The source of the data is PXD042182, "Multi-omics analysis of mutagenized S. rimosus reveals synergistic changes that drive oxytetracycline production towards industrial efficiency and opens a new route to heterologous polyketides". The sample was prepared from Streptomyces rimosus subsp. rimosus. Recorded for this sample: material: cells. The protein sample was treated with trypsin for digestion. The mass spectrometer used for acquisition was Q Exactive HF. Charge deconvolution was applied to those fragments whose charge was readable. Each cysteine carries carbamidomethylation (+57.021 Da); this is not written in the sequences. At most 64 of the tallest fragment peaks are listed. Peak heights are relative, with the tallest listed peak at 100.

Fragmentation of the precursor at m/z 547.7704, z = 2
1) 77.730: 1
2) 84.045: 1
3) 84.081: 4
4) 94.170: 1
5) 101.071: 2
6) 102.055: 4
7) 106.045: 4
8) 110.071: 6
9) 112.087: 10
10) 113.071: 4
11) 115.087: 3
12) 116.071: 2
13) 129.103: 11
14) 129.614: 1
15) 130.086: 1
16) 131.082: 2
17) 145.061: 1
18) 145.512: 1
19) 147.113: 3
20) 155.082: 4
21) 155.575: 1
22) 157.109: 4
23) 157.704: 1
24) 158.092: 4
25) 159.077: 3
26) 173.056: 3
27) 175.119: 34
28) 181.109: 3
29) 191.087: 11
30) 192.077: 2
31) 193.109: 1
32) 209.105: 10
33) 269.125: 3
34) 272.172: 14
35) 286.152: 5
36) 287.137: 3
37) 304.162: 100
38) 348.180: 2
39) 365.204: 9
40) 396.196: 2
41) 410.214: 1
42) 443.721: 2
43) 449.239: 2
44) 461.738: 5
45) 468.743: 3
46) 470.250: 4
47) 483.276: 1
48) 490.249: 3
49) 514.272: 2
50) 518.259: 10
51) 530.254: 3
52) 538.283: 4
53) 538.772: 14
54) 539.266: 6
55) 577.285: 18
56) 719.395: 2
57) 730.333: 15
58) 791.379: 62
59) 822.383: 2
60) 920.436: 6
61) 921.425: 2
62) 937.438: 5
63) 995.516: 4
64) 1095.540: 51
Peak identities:
175.119 y1 +R
304.162 y2 +E
518.259 y4 +VD
730.333 y6 +PD
443.721 y7^2+ +R
209.105 b2 +AH
365.204 b3 +R
577.285 b5 +PD
791.379 b7 +VD
396.196 b7^2+
920.436 b8 +E
157.109 y1-H2O
158.092 y1-NH3
286.152 y2-H2O
287.137 y2-NH3
348.180 b3-NH3
181.109 a2
538.772 prec-H2O^2+
539.266 prec-NH3^2+
84.045 immonium E-H2O
102.055 immonium E
110.071 immonium H
112.087 immonium R-NH3
Possible peptides:
1. AHRPDVDER (firm, 98%)
Modified residues: none
Formula: C44H71N17O16
Theoretical neutral mass: 1093.5265 Da
Bonds covered: 5 of 8
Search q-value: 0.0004
From protein: Trehalose-phosphate synthase (otsA, A0ABY3Z2D3)
Position in protein: 269-277
Observed mass: 1093.526 Da
Order not shown by the fragments: A1-H2, P4-D5, V6-D7